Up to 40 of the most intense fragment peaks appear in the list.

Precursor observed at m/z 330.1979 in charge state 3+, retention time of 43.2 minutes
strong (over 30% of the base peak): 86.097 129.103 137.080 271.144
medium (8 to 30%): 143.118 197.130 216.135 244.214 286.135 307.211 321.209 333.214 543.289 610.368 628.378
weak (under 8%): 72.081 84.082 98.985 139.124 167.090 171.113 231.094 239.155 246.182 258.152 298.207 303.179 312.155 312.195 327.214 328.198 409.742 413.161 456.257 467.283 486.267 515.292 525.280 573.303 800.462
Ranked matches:
* GLRESISKV - near certain
PTMs: none
Protein match: Importin-9 (IPO9, Q96P70)
Protein positions: 116-124
Precursor neutral mass: 987.572 Da
Residues the ladder does not order: G1-L2, K8-V9
Ion assignments: L/I immonium 86.097, a2 143.118, y3 333.214, b5 543.289, V immonium 72.081, K-NH3 immonium 84.082, a5 515.292, y7-H2O 800.462, y2 246.182, b5-H2O 525.280, b2 171.113, y7++ 409.742, b3 327.214, internal LRES 486.267, b4 456.257

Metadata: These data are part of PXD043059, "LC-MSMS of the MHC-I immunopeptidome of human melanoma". The sample was taken from Homo sapiens. Recorded for this sample: extract: MHC class I immunoprecipitated peptides. Undigested sample; no protease applied. The mass spectrometer used for acquisition was orbitrap.